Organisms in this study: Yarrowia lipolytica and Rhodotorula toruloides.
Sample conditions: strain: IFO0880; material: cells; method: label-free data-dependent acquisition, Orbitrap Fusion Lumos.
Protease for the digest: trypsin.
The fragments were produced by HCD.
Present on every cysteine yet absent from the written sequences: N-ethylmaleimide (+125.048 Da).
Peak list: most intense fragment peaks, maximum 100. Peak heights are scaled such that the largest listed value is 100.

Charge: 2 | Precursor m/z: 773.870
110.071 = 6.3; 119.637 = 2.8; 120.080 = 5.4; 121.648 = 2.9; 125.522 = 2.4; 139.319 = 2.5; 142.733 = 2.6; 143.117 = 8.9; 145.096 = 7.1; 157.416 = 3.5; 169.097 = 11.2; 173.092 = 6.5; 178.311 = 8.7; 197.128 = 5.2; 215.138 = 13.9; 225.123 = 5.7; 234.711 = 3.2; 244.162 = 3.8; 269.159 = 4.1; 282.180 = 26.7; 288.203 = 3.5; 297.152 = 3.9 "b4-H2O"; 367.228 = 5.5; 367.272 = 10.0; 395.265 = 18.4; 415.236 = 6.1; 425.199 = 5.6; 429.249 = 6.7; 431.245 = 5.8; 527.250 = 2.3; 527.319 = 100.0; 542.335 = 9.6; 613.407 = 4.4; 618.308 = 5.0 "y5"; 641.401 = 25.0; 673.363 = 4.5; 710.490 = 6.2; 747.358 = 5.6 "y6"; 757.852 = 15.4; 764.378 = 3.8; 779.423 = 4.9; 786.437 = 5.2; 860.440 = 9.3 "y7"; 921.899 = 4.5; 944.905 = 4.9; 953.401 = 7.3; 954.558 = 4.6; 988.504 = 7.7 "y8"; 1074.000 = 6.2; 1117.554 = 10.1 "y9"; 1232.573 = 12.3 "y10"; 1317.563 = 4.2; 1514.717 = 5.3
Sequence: GGSIDEQIENTLDR, probability 45%; alternatively GGSLDEQIENTLDR, probability 45%
Observed mass: 1545.725 Da